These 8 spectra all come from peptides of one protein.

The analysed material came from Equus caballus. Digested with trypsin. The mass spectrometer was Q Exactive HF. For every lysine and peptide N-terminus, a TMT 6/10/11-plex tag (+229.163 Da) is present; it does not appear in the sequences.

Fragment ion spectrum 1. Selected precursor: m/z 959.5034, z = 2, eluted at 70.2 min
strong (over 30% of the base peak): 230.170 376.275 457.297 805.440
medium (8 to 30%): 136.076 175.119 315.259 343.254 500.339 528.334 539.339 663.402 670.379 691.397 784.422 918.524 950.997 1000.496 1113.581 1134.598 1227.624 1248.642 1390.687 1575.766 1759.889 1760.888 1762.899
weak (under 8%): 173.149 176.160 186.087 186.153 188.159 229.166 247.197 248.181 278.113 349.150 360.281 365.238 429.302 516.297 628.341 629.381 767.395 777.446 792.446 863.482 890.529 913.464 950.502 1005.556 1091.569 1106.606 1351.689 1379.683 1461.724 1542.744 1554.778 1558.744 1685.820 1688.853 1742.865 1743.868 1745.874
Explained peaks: 376.275 is y1 +K; 539.339 is y2 +Y; 670.379 is y3 +M; 784.422 is y4 +N; 913.464 is y5 +E; 1000.496 is y6 +S; 1113.581 is y7 +I; 1227.624 is y8 +N; 1390.687 is y9 +Y; 1461.724 is y10 +A; 1575.766 is y11 +N; 343.254 is b1 +L; 457.297 is b2 +N; 528.334 is b3 +A; 691.397 is b4 +Y; 805.440 is b5 +N; 918.524 is b6 +I; 1005.556 is b7 +S; 1134.598 is b8 +E; 1248.642 is b9 +N; 1379.683 is b10 +M; 1542.744 is b11 +Y; 767.395 is y4-NH3; 1558.744 is y11-NH3; 315.259 is a1; 429.302 is a2; 500.339 is a3; 663.402 is a4; 777.446 is a5; 890.529 is a6; 1106.606 is a8; 1351.689 is a10; 950.502 is precursor-H2O++; 950.997 is precursor-NH3++; 186.087 is internal NA; 278.113 is internal YN; 349.150 is internal NAY; 136.076 is Y immonium; 230.170 is tag ion
Best hit: LNAYNISENMYK 0.99

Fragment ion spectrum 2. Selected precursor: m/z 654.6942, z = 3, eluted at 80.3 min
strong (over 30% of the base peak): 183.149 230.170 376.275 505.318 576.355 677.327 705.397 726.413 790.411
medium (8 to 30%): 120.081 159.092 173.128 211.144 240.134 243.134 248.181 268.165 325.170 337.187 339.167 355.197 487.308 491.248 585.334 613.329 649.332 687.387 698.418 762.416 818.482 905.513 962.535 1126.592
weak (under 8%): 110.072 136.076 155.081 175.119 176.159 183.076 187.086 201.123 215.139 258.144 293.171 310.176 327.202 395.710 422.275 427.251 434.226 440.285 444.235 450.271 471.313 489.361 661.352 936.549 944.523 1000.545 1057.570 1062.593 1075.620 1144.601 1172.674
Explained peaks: 376.275 is y1 +K; 505.318 is y2 +E; 576.355 is y3 +A; 705.397 is y4 +E; 818.482 is y5 +L; 905.513 is y6 +S; 962.535 is y7 +G; 1075.620 is y8 +L; 1172.674 is y9 +P; 434.226 is b2 +GM(ox); 491.248 is b3 +G; 677.327 is b4 +W; 790.411 is b5 +L; 1000.545 is b7 +PL; 1057.570 is b8 +G; 1144.601 is b9 +S; 487.308 is y2-H2O; 687.387 is y4-H2O; 944.523 is y7-H2O; 427.251 is b3-CH4SO; 613.329 is b4-CH4SO; 726.413 is b5-CH4SO; 936.549 is b7-CH4SO; 1126.592 is b9-H2O; 649.332 is a4; 762.416 is a5; 173.128 is internal SL-CO; 183.149 is internal LP-CO; 201.123 is internal SL; 211.144 is internal LP; 215.139 is internal LE-CO; 240.134 is internal LGS-H2O; 243.134 is internal LE; 258.144 is internal LGS; 268.165 is internal PLG; 355.197 is internal PLGS; 159.092 is W immonium; 230.170 is tag ion
Best hit: GM(ox)GWLPLGSLEAEK 0.99

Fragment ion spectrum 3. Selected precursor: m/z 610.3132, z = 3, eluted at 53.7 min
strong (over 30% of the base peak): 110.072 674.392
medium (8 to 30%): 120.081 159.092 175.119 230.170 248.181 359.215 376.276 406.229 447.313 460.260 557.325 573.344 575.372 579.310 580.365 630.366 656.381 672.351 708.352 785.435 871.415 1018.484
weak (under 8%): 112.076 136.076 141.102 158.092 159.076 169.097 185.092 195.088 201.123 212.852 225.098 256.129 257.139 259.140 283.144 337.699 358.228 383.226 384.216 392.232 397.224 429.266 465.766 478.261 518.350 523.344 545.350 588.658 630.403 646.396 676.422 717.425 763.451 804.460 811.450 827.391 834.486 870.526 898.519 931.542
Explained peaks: 175.119 is y1 +R; 478.261 is y4 +TTT; 579.310 is y5 +T; 708.352 is y6 +E; 871.415 is y7 +Y; 1018.484 is y8 +F; 359.215 is b1 +E; 460.260 is b2 +T; 573.344 is b3 +I; 674.392 is b4 +T; 811.450 is b5 +H; 406.229 is b5++; 158.092 is y1-NH3; 259.140 is y2-NH3; 656.381 is b4-H2O; 397.224 is b5-H2O++; 545.350 is a3; 646.396 is a4; 110.072 is H immonium; 120.081 is F immonium; 136.076 is Y immonium; 230.170 is tag ion
Best hit: ETITHFYETTTTR 0.99

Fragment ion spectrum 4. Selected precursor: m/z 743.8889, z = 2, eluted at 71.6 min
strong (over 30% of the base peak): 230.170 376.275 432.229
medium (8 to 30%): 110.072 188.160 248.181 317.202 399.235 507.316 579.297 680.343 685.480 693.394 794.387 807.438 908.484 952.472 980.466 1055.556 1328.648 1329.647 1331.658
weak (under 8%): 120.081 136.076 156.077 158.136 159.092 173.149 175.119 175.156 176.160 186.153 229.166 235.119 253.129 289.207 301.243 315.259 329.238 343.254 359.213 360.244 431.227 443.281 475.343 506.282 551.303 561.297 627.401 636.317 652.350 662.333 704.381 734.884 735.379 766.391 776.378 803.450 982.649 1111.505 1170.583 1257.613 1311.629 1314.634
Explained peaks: 376.275 is y1 +K; 507.316 is y2 +M; 693.394 is y3 +W; 807.438 is y4 +N; 908.484 is y5 +T; 1055.556 is y6 +F; 1170.583 is y7 +D; 317.202 is b1 +S; 432.229 is b2 +D; 579.297 is b3 +F; 680.343 is b4 +T; 794.387 is b5 +N; 980.466 is b6 +W; 1111.505 is b7 +M; 662.333 is b4-H2O; 776.378 is b5-H2O; 289.207 is a1; 551.303 is a3; 652.350 is a4; 766.391 is a5; 952.472 is a6; 734.884 is precursor-H2O++; 735.379 is precursor-NH3++; 120.081 is F immonium; 159.092 is W immonium; 230.170 is tag ion
Best hit: SDFTNWMK 0.99
Apparently also in the isolation window: EFPTVPLVK, charge 2, m/z 744.46; its peaks: 475.343 is y2; 506.282 is b2; 685.480 is y4; 704.381 is b4; 803.450 is b5; 982.649 is y7

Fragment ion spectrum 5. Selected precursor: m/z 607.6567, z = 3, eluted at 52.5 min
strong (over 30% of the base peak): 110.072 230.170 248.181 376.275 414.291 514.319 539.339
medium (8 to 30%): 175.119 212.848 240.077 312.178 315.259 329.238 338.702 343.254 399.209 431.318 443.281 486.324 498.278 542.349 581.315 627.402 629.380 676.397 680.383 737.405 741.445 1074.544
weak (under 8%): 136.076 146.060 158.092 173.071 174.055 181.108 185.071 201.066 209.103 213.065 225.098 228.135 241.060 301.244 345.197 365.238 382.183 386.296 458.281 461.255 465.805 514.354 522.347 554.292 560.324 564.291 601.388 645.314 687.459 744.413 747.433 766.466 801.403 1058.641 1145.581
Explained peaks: 376.275 is y1 +K; 539.339 is y2 +Y; 676.397 is y3 +H; 338.702 is y3++; 747.433 is y4 +A; 329.238 is b1 +V; 443.281 is b2 +N; 514.319 is b3 +A; 627.402 is b4 +L; 741.445 is b5 +N; 1074.544 is b8 +MSD; 1145.581 is b9 +A; 301.244 is a1; 486.324 is a3; 181.108 is internal AH-CO; 209.103 is internal AH; 228.135 is internal LN; 110.072 is H immonium; 136.076 is Y immonium; 230.170 is tag ion
Best hit: VNALNMSDAHYK 0.99

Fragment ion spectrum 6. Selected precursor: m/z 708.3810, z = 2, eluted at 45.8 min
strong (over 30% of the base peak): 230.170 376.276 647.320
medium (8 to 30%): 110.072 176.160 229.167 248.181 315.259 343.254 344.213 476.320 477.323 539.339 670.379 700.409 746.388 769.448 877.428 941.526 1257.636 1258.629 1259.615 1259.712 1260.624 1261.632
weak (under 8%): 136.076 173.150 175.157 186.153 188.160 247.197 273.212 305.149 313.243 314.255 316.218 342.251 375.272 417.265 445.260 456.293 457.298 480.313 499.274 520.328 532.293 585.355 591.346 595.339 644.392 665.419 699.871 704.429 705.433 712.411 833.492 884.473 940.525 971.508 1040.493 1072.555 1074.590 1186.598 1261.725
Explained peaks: 376.276 is y1 +K; 539.339 is y2 +Y; 670.379 is y3 +M; 769.448 is y4 +V; 884.473 is y5 +D; 971.508 is y6 +S; 1072.555 is y7 +T; 344.213 is b1 +N; 445.260 is b2 +T; 532.293 is b3 +S; 647.320 is b4 +D; 746.388 is b5 +V; 877.428 is b6 +M; 1040.493 is b7 +Y; 316.218 is a1; 417.265 is a2; 699.871 is precursor-NH3++; 136.076 is Y immonium; 230.170 is tag ion
Best hit: NTSDVMYK 0.99

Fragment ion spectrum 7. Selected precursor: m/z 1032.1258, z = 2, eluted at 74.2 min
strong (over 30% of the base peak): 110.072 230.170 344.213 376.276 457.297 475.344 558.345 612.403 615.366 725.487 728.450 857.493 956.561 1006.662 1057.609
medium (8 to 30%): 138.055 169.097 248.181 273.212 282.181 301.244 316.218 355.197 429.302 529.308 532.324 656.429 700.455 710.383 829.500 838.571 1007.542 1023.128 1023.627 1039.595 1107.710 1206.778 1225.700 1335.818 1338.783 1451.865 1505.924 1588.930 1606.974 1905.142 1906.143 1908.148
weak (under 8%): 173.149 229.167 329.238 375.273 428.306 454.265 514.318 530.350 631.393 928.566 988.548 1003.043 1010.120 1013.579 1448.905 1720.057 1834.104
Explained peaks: 376.276 is y1 +K; 475.344 is y2 +V; 612.403 is y3 +H; 725.487 is y4 +L; 838.571 is y5 +L; 1006.662 is y7 +PA; 1107.710 is y8 +T; 1206.778 is y9 +V; 1335.818 is y10 +E; 1448.905 is y11 +L; 1505.924 is y12 +G; 1606.974 is y13 +T; 1720.057 is y14 +L; 344.213 is b1 +N; 457.297 is b2 +L; 558.345 is b3 +T; 615.366 is b4 +G; 728.450 is b5 +L; 857.493 is b6 +E; 956.561 is b7 +V; 1057.609 is b8 +T; 1225.700 is b10 +PA; 1338.783 is b11 +L; 1451.865 is b12 +L; 1588.930 is b13 +H; 1039.595 is b8-H2O; 316.218 is a1; 429.302 is a2; 530.350 is a3; 700.455 is a5; 829.500 is a6; 928.566 is a7; 1023.128 is precursor-H2O++; 1023.627 is precursor-NH3++; 169.097 is internal PA; 282.181 is internal PAL; 532.324 is internal PALLH; 631.393 is internal PALLHV; 110.072 is H immonium; 230.170 is tag ion
Best hit: NLTGLEVTPALLHVK 0.99

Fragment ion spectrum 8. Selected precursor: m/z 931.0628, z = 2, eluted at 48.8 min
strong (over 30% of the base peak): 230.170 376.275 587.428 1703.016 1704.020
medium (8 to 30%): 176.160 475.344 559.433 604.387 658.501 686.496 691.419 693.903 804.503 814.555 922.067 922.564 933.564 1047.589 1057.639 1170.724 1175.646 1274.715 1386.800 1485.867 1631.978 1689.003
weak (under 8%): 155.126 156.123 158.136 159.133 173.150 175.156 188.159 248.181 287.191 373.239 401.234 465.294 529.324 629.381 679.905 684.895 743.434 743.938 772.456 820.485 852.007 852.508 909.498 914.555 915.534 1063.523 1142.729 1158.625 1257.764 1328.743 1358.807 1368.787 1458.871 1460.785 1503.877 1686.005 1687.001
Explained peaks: 376.275 is y1 +K; 475.344 is y2 +V; 604.387 is y3 +E; 691.419 is y4 +S; 804.503 is y5 +L; 1047.589 is y7 +DQ; 1175.646 is y8 +Q; 1274.715 is y9 +V; 587.428 is b1 +K; 686.496 is b2 +V; 814.555 is b3 +Q; 1057.639 is b5 +DQ; 529.324 is b5++; 1170.724 is b6 +L; 1257.764 is b7 +S; 629.381 is b7++; 1386.800 is b8 +E; 693.903 is b8++; 1485.867 is b9 +V; 743.434 is b9++; 914.555 is y6-H2O; 915.534 is y6-NH3; 1158.625 is y8-NH3; 1368.787 is b8-H2O; 684.895 is b8-H2O++; 559.433 is a1; 658.501 is a2; 1142.729 is a6; 1358.807 is a8; 922.067 is precursor-H2O++; 922.564 is precursor-NH3++; 230.170 is tag ion; 743.938 is b9++ isotope
Best hit: KVQDQLSEVK 0.99

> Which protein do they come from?
Nebulin (NEB, F6U1P4).